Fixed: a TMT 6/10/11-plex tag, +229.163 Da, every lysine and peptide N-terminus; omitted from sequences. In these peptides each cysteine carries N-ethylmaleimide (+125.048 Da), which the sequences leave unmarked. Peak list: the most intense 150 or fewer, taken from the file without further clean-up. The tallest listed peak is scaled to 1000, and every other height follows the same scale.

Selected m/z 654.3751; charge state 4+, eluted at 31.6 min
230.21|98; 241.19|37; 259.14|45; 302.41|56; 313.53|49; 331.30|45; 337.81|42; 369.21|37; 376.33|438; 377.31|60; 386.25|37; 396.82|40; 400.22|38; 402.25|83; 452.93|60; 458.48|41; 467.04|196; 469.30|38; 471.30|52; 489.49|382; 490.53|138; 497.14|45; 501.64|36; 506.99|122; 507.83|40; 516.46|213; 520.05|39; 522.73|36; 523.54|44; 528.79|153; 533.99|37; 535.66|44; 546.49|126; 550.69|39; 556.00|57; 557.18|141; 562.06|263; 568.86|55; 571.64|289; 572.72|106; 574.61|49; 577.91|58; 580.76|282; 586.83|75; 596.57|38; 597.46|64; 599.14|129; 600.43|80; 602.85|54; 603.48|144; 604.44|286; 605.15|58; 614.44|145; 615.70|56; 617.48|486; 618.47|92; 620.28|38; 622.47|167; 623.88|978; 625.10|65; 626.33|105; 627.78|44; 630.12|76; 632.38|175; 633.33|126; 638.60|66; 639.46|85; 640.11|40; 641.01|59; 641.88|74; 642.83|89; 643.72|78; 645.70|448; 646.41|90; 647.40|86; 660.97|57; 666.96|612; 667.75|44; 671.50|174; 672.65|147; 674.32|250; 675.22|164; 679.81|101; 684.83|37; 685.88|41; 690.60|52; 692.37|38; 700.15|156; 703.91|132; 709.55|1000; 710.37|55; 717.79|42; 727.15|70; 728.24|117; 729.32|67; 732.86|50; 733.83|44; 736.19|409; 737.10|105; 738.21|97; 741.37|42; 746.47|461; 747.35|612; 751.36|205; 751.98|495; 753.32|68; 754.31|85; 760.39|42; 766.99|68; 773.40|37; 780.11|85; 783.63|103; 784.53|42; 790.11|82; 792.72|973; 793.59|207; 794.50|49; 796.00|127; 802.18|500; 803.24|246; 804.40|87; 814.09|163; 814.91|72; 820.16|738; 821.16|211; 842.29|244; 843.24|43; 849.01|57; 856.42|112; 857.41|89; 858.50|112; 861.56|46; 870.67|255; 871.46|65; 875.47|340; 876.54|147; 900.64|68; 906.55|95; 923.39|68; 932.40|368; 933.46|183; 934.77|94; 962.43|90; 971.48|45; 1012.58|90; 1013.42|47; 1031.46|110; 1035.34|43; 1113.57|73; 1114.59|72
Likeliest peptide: STQGAEEVLKTHEEQLK - 0.99
Mods: only the fixed ones; Calculated mass: 2613.4582 Da; Matched intensity: 47%; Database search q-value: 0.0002; Protein match: Plectin (Plec, Q9QXS1); Residues: 1242-1258; Order not fixed by the main ion series: S1-Q3
Peak labels:
y_1 376.33
y_1 iso1 377.31
y_2 489.49
y_2 iso1 490.53
b_8²⁺ 516.46
b_3 546.49
b_4 603.48
y_3 617.48
y_3 iso1 618.47
b_13³⁺ 623.88
b_14³⁺ 666.96
b_5 674.32
b_15³⁺ 709.55
y_8²⁺ 736.19
y_4 746.47
b_16³⁺ 747.35
b_10²⁺ 751.36
y_9²⁺ 792.72
b_11²⁺ 802.18
y_10²⁺ 842.29
y_5-NH3 858.50
b_12²⁺ 870.67
y_5 875.47
y_5 iso1 876.54
y_11²⁺ 906.55
b_7 932.40
b_7 iso1 933.46
y_6 1012.58
y_6 iso1 1013.42
b_8 1031.46
y_7 1113.57

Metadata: Organism of origin: Mus musculus. The protease used was trypsin. Acquisition details: instrument LTQ Orbitrap Velos, fragmentation CID. Fragments were measured at unit resolution, so match them within 0.5 m/z.